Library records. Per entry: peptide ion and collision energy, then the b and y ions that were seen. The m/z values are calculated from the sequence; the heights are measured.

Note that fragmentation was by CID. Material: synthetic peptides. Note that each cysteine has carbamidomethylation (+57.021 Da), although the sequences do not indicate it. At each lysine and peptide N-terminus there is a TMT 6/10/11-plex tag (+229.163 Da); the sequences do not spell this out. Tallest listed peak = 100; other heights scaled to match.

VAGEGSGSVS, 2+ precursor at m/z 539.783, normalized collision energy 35
874.447 / 100 <b8>
730.393 / 75 <b6>
586.340 / 75 <b4>

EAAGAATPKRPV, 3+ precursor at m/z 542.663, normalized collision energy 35
1125.694 / 2 <y9>
997.636 / 6 <y7>
926.598 / 10 <y6>
825.551 / 22 <y5>
801.430 / 22 <b7>
754.951 / 16 <b11^2>
728.498 / 14 <y4>
706.425 / 6 <b10^2>
700.383 / 74 <b6>
634.388 / 100 <y11^2>
629.346 / 74 <b5>
628.374 / 36 <b9^2>
598.869 / 44 <y10^2>
563.351 / 26 <y9^2>
558.308 / 24 <b4>
534.840 / 4 <y8^2>
501.287 / 26 <b3>
499.321 / 36 <y7^2>
463.803 / 20 <y6^2>
430.250 / 78 <b2>
413.279 / 38 <y5^2>
371.240 / 12 <y3>
364.753 / 8 <y4^2>
359.213 / 28 <b1>
215.139 / 12 <y2>

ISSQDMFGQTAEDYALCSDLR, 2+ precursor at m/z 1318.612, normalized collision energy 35
1991.847 / 5 <y17>
1986.932 / 7 <b16>
1876.820 / 42 <y16>
1873.848 / 7 <b15>
1802.810 / 9 <b14>
1745.780 / 16 <y15>
1639.747 / 63 <b13>
1598.712 / 26 <y14>
1541.690 / 5 <y13>
1524.720 / 19 <b12>
1413.631 / 18 <y12>
1395.678 / 8 <b11>
1324.641 / 2 <b10>
1241.547 / 12 <y10>
1223.593 / 28 <b9>
1147.489 / 1 <y20^2>
1112.504 / 26 <y9>
1095.534 / 13 <b8>
1038.513 / 25 <b7>
997.477 / 100 <y8>
938.914 / 2 <y16^2>
891.444 / 19 <b6>
873.394 / 1 <y15^2>
834.414 / 11 <y7>
763.377 / 8 <y6>
760.404 / 71 <b5>
650.293 / 7 <y5>
645.377 / 8 <b4>
517.318 / 3 <b3>
490.262 / 2 <y4>
430.286 / 3 <b2>

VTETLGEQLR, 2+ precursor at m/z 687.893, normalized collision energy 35
1200.667 / 18 <b9>
1087.583 / 33 <b8>
1046.548 / 100 <y9>
959.525 / 49 <b7>
945.500 / 23 <y8>
830.482 / 26 <b6>
816.457 / 47 <y7>
773.461 / 38 <b5>
715.410 / 13 <y6>
660.377 / 28 <b4>
602.326 / 18 <y5>
559.329 / 27 <b3>
545.304 / 3 <y4>
430.286 / 9 <b2>
416.262 / 29 <y3>
329.239 / 25 <b1>
301.666 / 16 <y5^2>
288.203 / 2 <y2>

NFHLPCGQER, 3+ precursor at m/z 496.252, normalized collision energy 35
859.409 / 4 <y7>
746.325 / 100 <y6>
741.424 / 40 <b4>
656.819 / 5 <b9^2>
649.272 / 10 <y5>
628.340 / 56 <b3>
592.298 / 1 <b8^2>
572.272 / 2 <y9^2>
491.282 / 5 <b2>
489.242 / 7 <y4>
432.220 / 1 <y3>
430.208 / 31 <y7^2>
419.742 / 2 <b5^2>
373.666 / 87 <y6^2>
371.216 / 37 <b4^2>
344.213 / 5 <b1>
325.140 / 2 <y5^2>
314.674 / 77 <b3^2>
175.119 / 2 <y1>

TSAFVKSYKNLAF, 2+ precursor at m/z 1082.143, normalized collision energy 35
1833.068 / 3 <y12>
1746.035 / 3 <y11>
1674.998 / 3 <y10>
1527.930 / 5 <y9>
1428.861 / 13 <y8>
1342.777 / 5 <b8>
1179.714 / 5 <b7>
1092.682 / 9 <b6>
1071.604 / 7 <y7>
999.603 / 100 <b12^2>
984.572 / 7 <y6>
964.085 / 78 <b11^2>
917.037 / 16 <y12^2>
907.543 / 77 <b10^2>
873.521 / 5 <y11^2>
850.521 / 25 <b9^2>
838.003 / 4 <y10^2>
821.508 / 8 <y5>
764.469 / 4 <y9^2>
735.424 / 8 <b5>
714.934 / 3 <y8^2>
671.892 / 1 <b8^2>
636.355 / 12 <b4>
590.361 / 1 <b7^2>
546.845 / 2 <b6^2>
489.287 / 6 <b3>
418.250 / 3 <b2>
331.218 / 1 <b1>

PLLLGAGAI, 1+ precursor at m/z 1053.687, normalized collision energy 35
922.592 / 50 <b8>
851.555 / 43 <b7>
794.534 / 72 <b6>
723.497 / 57 <b5>
666.475 / 89 <b4>
553.391 / 100 <b3>
440.307 / 57 <b2>